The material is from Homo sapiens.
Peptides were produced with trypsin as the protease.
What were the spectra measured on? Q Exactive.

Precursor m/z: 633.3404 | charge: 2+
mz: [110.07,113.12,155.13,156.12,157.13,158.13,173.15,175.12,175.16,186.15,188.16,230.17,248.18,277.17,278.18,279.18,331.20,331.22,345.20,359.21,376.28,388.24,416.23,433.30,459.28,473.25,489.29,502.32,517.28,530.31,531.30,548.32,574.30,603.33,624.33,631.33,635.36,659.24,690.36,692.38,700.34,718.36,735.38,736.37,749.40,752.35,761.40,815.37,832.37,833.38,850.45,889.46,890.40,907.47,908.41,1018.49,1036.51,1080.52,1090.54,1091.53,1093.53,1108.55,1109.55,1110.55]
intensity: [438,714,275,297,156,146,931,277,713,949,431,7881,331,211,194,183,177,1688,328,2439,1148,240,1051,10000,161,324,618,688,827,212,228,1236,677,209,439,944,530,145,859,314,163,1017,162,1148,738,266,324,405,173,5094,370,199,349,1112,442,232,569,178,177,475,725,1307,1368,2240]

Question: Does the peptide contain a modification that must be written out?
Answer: Yes. Present: a TMT 6/10/11-plex tag on the N-terminus, deamidation on N7 and a TMT 6/10/11-plex tag on K9.

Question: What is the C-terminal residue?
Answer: K = lysine.

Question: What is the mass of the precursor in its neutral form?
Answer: A neutral mass of 1264.666 Da follows from (m/z − 1.00728) × 2.

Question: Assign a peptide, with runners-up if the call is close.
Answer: [+229.1629]-EGTGGSN[+0.9840]GK[+229.1629]
Probability: 0.99

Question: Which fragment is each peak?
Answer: 376.28: y1 | 433.30: y2 | 548.32: y3 | 635.36: y4 | 692.38: y5 | 749.40: y6 | 850.45: y7 | 907.47: y8 | 359.21: b1 | 416.23: b2 | 517.28: b3 | 574.30: b4 | 631.33: b5 | 718.36: b6 | 833.38: b7 | 890.40: b8 | 530.31: y3-H2O | 531.30: y3-NH3 | 889.46: y8-H2O | 815.37: b7-H2O | 331.22: a1 | 388.24: a2 | 489.29: a3 | 603.33: a5 | 690.36: a6 | 624.33: prec-H2O^2 | 230.17: intact tag

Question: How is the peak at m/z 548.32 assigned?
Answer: What appears at m/z 548.32 is y3, namely the last 3 residues (NGK), charge 1+.

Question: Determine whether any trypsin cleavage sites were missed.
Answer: None present.

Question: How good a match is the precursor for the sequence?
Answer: The calculated m/z is 633.3405, so the error is -0.2 ppm.